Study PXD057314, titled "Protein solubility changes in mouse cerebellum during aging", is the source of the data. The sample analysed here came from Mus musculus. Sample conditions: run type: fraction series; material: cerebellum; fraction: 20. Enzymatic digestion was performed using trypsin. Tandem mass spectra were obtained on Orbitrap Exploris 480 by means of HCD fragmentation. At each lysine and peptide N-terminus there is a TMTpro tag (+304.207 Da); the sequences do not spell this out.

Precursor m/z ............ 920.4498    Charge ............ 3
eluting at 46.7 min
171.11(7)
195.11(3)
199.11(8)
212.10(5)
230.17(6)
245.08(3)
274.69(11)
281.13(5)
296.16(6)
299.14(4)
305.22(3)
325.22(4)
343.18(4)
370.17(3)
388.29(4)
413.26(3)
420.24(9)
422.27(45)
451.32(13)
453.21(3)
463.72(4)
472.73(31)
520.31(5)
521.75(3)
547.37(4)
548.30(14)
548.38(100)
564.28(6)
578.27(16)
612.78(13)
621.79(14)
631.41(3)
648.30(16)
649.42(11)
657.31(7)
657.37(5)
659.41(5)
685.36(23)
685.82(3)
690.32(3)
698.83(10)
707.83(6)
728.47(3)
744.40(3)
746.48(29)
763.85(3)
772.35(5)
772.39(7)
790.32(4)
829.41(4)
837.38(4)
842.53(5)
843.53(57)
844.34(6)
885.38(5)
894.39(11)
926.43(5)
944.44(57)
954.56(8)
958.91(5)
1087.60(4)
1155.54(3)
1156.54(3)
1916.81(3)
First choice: DGAHSGDPNSATEEDEPPTPK
ID confidence: 99%
Calculated mass: 2758.3179 Da; Intensity explained: 92%; Backbone bonds with an ion: 18 of 20; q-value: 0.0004; Protein match: TBC1 domain family member 9B (Tbc1d9b, Q5SVR0); Measured neutral mass: 2758.328 Da
Ions assigned: internal PT-CO 171.11, internal PP 195.11, internal PT 199.11, internal PN 212.10, internal ED 245.08, y2 2+ 274.69, internal PNS-H2O 281.13, internal PPT 296.16, internal PNS 299.14, cleaved tag 305.22, y3 2+ 325.22, b4 2+ 343.18, internal PNSA 370.17, y5-H2O 2+ 413.26, b1 420.24, y5 2+ 422.27, y1 451.32, b7-H2O 2+ 463.72, b7 2+ 472.73, a3 520.31, b3 548.30, y2 548.38, b9 2+ 578.27, b10-H2O 2+ 612.78, b10 2+ 621.79, y3-H2O 631.41, b11-H2O 2+ 648.30, y3 649.42, b11 2+ 657.31, a4 657.37, b4 685.36, b12-H2O 2+ 698.83, b12 2+ 707.83, y4-H2O 728.47, a5 744.40, y4 746.48, b13 2+ 772.35, b5 772.39, b6 829.41, y5 843.53, b15-H2O 2+ 885.38, b15 2+ 894.39, b7-H2O 926.43, b7 944.44, y6-H2O 954.56, b16 2+ 958.91, y7 1087.60, b9 1155.54, b9 isotope 1156.54, b16 1916.81